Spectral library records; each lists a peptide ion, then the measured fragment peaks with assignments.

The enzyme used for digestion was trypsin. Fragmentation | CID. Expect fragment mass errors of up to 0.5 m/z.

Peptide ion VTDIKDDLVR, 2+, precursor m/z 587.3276
[201.32,3] [b2]
[226.27,3]
[261.28,3]
[298.28,9] [b3-H2O]
[316.17,17] [b3]
[359.46,4]
[366.87,3]
[367.49,4]
[373.55,4]
[387.38,36] [y3]
[401.55,12]
[430.07,34] [y7^2]
[432.34,3]
[461.32,4]
[462.37,6]
[468.35,3]
[478.91,5]
[485.30,2]
[487.51,46] [y8^2]
[498.34,3]
[502.39,12] [y4]
[503.47,3] [y4 13C]
[528.95,10] [y9-H2O^2]
[538.23,42] [y9^2]
[542.96,6]
[547.97,12]
[557.43,4] [b5]
[560.62,7]
[561.80,3]
[566.56,3]
[568.95,9]
[569.71,7]
[570.74,6]
[575.45,4]
[578.56,100] [parent-H2O^2]
[590.96,3]
[598.29,3]
[617.52,25] [y5]
[618.32,4] [y5 13C]
[655.65,3]
[672.47,5] [b6]
[673.57,4]
[695.61,6]
[704.10,3]
[710.12,4]
[711.38,4]
[712.47,10]
[741.53,3]
[745.53,39] [y6]
[746.56,20] [y6 13C]
[787.55,18] [b7]
[788.57,6] [b7 13C]
[807.47,4]
[856.76,3]
[858.52,30] [y7]
[859.59,12] [y7 13C]
[909.12,5]
[910.35,6]
[956.30,3]
[970.96,5]
[973.60,11] [y8]
[974.59,11]
[984.52,3]
[999.61,6] [b9]
How sure: 99%

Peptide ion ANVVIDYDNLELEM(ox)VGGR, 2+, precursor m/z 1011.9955
[469.21,17]
[497.39,33] [b5]
[535.23,20] [y5]
[584.43,14] [a6]
[602.28,16]
[603.71,16]
[663.14,21]
[664.44,29] [y6]
[726.33,14]
[775.70,24] [b7]
[776.57,14] [b7 13C]
[777.53,88] [y7]
[779.54,13]
[791.77,15]
[848.15,16]
[851.60,21]
[870.67,22]
[891.73,16]
[899.87,20]
[902.18,16]
[906.59,21] [y8]
[907.53,27]
[927.56,19]
[970.53,25]
[971.55,28]
[973.69,14]
[985.61,50]
[986.57,17]
[988.67,17]
[989.37,15]
[990.91,22]
[994.26,35]
[995.08,36]
[1020.59,14]
[1021.19,13]
[1072.34,16]
[1100.72,17] [b10-NH3]
[1117.77,18] [b10]
[1118.68,14] [b10 13C]
[1123.11,16]
[1127.32,13]
[1133.57,40] [y10]
[1134.61,19] [y10 13C]
[1229.64,28] [b11-NH3]
[1246.63,48] [b11]
[1248.65,100] [y11]
[1249.88,16]
[1303.82,30]
[1359.88,29] [b12]
[1361.01,22] [b12 13C]
[1394.83,15] [y12-NH3]
[1411.76,31] [y12]
[1412.97,35]
[1444.81,13]
[1445.62,15]
[1488.90,46] [b13]
[1527.06,53] [y13]
[1527.94,30] [y13 13C]
[1618.82,13] [b14-NH3]
[1635.88,30] [b14]
[1640.30,42]
[1641.08,20]
[1734.90,21] [b15]
[1735.97,16] [b15 13C]
How sure: 99%